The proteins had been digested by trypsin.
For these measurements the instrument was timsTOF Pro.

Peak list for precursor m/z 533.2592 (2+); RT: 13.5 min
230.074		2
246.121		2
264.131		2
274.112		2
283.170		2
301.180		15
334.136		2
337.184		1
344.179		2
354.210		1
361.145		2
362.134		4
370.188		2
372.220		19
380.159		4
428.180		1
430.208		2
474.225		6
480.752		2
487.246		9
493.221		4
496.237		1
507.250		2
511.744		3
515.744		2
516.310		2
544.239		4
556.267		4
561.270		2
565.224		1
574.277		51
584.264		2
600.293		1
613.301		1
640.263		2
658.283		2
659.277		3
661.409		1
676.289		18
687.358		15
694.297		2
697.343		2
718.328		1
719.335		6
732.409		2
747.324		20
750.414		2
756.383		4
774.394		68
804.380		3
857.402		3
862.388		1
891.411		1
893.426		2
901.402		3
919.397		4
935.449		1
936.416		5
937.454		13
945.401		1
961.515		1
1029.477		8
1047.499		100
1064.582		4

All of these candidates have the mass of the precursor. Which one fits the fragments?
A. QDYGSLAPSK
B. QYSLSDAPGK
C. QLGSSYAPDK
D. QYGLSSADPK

The answer is QYSLSDAPGK, option B. b and y ions matched in the spectrum: 1 for A, 8 for B, 2 for C and 2 for D.

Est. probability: 0.99
Peak assignments:
  264.131 a2
  301.180 y3
  354.210 y4-H2O
  361.145 b3-H2O
  362.134 b3-NH3
  372.220 y4
  474.225 b4-H2O
  487.246 y5
  556.267 y6-H2O
  574.277 y6
  676.289 b6-H2O
  687.358 y7
  694.297 b6
  747.324 b7-H2O
  756.383 y8-H2O
  774.394 y8
  862.388 b8
  901.402 b9-H2O
  937.454 y9